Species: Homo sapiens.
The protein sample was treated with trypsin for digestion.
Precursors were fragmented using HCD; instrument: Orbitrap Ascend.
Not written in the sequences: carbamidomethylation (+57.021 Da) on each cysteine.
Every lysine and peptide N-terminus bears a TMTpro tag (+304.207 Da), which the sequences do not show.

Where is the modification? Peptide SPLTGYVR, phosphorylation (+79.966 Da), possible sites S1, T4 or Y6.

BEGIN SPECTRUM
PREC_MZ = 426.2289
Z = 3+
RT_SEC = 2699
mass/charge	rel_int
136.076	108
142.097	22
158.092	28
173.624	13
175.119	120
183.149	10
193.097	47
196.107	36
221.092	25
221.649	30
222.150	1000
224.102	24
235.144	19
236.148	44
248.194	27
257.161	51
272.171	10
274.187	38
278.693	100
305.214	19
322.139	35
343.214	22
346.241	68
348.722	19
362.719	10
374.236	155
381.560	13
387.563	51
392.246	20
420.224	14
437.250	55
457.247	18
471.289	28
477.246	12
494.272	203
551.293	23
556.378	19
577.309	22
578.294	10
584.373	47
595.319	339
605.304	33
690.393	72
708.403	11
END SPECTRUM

Modified at S1: S(+79.97)PLTGYVR. Agreement with y5 at 595.319 and y6 at 708.403 is found for S1 but not for T4. y3 at 437.250, y4 at 494.272 and y5 at 595.319 can be explained by S1 but not by Y6.

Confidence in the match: 0.90
Ions assigned:
* 595.319 = y5
* 494.272 = y4
* 175.119 = y1
* 136.076 = immonium Y
* 690.393 = y6-H2O
* 437.250 = y3
* 257.161 = y2-NH3
* 584.373 = b3-H3PO4
* 274.187 = y2
* 322.139 = internal TGY
* 471.289 = b2-H3PO4
* 158.092 = y1-NH3
* 577.309 = y5-H2O
* 305.214 = tag ion
* 420.224 = prec-H2O 3+
* 477.246 = y4-NH3
* 708.403 = y6
* 578.294 = y5-NH3